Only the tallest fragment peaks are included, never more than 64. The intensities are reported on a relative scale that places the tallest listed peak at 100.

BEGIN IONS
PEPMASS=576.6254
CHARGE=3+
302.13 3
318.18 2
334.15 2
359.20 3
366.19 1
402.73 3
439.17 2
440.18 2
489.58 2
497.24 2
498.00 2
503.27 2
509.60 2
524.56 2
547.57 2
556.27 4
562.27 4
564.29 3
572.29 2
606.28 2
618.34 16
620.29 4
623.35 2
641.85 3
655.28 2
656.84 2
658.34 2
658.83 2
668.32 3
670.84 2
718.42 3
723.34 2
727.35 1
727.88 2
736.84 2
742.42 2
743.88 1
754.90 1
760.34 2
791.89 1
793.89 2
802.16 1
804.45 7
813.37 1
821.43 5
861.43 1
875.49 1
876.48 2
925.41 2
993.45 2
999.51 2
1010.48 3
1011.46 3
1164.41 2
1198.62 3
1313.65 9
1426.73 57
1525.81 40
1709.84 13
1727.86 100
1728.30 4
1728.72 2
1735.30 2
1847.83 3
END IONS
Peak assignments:
302.13 → b3
359.20 → y6^2
402.73 → y7^2
439.17 → internal DHW
618.34 → y5
620.29 → b11^2
727.35 → b12^2
754.90 → y13-NH3^2
804.45 → y7
875.49 → y8
993.45 → b9-H2O
1011.46 → b9
1198.62 → y10
1313.65 → y11
1426.73 → y12
1525.81 → y13
1727.86 → parent
Proposed peptides:
1) SDVIDHWASVEK[hydroxyisobutyryl]AGK (confidence 80%)
2) SDVIDHWASVEKAGK[hydroxyisobutyryl] (confidence 10%)
Protein match: Acyl-coenzyme A synthetase ACSM2, mitochondrial (Acsm2, Q8K0L3); Position in protein: 48-62; Neutral mass: 1726.854 Da

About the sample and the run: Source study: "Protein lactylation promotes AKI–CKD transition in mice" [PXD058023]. Sample species: Mus musculus. Enzymatic digestion was performed using trypsin. Spectra were acquired on timsTOF Pro. These are deconvoluted peaks, so an ion of higher charge, the precursor included, can appear at its 1+ m/z.